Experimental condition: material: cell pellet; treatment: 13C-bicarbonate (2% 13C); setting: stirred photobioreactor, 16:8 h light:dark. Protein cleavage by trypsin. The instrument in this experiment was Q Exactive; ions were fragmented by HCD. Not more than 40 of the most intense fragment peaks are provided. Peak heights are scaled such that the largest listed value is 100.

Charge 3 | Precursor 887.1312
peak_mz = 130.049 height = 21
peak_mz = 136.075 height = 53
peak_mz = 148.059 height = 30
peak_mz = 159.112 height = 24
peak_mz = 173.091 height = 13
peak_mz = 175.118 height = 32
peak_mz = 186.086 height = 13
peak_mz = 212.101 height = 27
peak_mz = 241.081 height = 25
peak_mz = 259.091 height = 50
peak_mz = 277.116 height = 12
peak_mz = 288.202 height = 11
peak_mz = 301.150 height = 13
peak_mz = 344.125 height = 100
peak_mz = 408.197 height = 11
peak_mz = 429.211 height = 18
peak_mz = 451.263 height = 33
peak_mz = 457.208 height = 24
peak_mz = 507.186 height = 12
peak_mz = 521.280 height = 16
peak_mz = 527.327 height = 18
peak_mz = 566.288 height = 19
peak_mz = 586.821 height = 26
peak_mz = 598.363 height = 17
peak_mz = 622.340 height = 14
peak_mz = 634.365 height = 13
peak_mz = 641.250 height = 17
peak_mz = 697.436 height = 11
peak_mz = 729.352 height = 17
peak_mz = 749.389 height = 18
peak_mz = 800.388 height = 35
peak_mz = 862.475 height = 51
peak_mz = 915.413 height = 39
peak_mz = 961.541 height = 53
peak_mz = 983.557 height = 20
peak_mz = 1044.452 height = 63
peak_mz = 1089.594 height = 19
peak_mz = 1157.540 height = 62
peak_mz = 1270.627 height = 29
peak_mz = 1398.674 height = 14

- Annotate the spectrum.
  175.118: y1+, 288.202: y2+, 451.263: y3+, 566.288: y4+, 729.352: y5+, 800.388: y6+, 915.413: y7+, 1044.452: y8+, 1157.540: y9+, 1270.627: y10+, 1398.674: y11+, 408.197: b4+, 521.280: b5+, 634.365: b6+, 749.389: b7+, 862.475: b8+, 961.541: b9+, 1089.594: b10+, 586.821: b11-H2O++, 622.340: b12-H2O++, 173.091: internal-TA, 301.150: internal-QTA, 136.075: imm Y

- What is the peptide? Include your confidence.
  NGVHIIDLVQTAQLLEDAYDYLR (prob. 99%)

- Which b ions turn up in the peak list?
  b4, b5, b6, b7, b8, b9 and b10.